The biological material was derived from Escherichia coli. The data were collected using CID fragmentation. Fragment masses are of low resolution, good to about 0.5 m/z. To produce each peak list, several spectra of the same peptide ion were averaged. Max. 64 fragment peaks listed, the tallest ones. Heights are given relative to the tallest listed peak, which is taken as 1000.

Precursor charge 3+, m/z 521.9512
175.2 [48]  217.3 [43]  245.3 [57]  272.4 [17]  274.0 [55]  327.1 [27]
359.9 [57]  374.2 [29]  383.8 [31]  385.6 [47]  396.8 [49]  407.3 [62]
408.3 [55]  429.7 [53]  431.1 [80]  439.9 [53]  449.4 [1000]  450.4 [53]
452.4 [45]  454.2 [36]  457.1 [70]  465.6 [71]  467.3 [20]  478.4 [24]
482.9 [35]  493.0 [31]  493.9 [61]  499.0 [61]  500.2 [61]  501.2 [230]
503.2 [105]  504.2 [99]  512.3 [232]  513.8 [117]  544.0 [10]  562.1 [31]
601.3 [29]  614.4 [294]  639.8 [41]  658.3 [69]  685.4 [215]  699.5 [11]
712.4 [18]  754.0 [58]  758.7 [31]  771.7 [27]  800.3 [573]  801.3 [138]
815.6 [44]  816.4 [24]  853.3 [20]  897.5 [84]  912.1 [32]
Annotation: y(1) 175.2 | y(2) 274.0 | b(11)³⁺ or b(7)-H2O²⁺ 431.1 | y(8)²⁺ 449.4 | y(4) 501.2 | b(4)-NH3 503.2 | y(9)-H2O²⁺ 513.8 | y(5) 614.4 | y(6) 685.4 | y(7) 800.3 | y(7) isotope 801.3 | y(8) 897.5
Candidate: HPERFPDAINLVR
Probability: 99%
Mods: none; Calculated mass: 1562.8318 Da; Matched intensity: 60%; Species: Escherichia coli